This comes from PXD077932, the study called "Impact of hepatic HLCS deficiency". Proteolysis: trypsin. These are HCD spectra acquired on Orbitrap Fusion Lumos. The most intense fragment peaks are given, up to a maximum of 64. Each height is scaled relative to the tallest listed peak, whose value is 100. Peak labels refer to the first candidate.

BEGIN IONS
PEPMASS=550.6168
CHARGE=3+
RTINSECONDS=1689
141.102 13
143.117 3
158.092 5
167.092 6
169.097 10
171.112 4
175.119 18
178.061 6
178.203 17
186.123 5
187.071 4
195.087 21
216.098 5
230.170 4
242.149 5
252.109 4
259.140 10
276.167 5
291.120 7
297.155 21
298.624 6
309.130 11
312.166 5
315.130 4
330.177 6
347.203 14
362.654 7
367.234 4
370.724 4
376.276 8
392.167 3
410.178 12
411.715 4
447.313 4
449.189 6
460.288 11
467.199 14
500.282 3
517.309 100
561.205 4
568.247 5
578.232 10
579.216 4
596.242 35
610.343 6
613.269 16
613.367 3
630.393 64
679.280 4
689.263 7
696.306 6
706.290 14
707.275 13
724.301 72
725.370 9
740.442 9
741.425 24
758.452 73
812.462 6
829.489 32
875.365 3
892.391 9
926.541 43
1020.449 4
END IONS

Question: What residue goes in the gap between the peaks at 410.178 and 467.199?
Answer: Spacing 57.021 -> glycine (G), residue mass 57.021.

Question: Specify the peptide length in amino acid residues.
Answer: 16 amino acid residues.

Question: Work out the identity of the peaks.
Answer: y_1 +R (175.119), y_2 +T (276.167), y_3 +A (347.203), y_4 +L (460.288), y_5 +G (517.309), y_6 +L (630.393), y_7 +Q (758.452), y_8 +A (829.489), y_9 +P (926.541), b_2 +GH (195.087), b_3 +N (309.130), b_4 +T (410.178), b_5 +G (467.199), b_6 +E (596.242), b_6++ (298.624), b_7 +Q (724.301), b_7++ (362.654), b_9 +PA (892.391), b_10 +Q (1020.449), y_1-NH3 (158.092), y_2-NH3 (259.140), y_3-NH3 (330.177), y_5-NH3 (500.282), y_6-NH3 (613.367), y_7-H2O (740.442), y_7-NH3 (741.425), y_7-H2O++ (370.724), y_8-NH3 (812.462), b_3-H2O (291.120), b_4-H2O (392.167), b_5-H2O (449.189), b_6-H2O (578.232), b_6-NH3 (579.216), b_7-H2O (706.290), b_7-NH3 (707.275), b_9-NH3 (875.365), a_2 (167.092), a_6 (568.247), a_7 (696.306), internal-PA-CO (141.102), internal-LG-CO (143.117), internal-PA (169.097), internal-LG (171.112), internal-GE (187.071), internal-NT (216.098), internal-QL (242.149), internal-HN (252.109), internal-QPA (297.155), internal-GEQ (315.130)

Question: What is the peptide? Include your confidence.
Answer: GHNTGEQPAQLGLATR
Confidence in the match: near certain, 99%
Not ruled out: none found